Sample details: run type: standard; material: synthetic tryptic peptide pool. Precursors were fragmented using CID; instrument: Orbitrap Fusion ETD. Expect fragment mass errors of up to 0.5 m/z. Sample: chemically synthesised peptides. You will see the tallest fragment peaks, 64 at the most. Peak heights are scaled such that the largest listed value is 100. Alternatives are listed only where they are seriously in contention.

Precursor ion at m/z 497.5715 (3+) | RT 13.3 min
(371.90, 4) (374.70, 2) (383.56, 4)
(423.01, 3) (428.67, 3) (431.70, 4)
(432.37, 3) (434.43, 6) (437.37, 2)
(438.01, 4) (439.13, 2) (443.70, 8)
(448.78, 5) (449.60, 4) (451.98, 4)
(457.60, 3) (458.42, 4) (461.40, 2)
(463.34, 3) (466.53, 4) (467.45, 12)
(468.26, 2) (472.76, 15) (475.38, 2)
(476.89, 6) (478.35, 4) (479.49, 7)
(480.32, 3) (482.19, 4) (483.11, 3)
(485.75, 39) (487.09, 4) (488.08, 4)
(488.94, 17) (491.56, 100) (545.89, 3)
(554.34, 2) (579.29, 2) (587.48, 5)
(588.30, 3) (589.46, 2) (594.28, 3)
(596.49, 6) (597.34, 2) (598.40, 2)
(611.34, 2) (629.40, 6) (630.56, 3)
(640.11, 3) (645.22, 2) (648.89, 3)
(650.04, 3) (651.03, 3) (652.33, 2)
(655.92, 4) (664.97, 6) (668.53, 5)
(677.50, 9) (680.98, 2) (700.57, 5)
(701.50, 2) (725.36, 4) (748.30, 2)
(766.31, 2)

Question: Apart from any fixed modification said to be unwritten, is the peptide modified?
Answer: Modifications to report: none.

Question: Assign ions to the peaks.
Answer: b13+++ = 472.76, parent-H2O+++ = 491.56, y13++ = 677.50, b7 = 725.36, y7 = 766.31

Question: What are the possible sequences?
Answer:
#1 HGTSLTQHEVTHSG | 0.99

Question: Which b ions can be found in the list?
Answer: b7 and b13.

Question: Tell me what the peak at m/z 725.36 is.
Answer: m/z 725.36 represents b7, namely the first 7 residues (HGTSLTQ), charge 1+.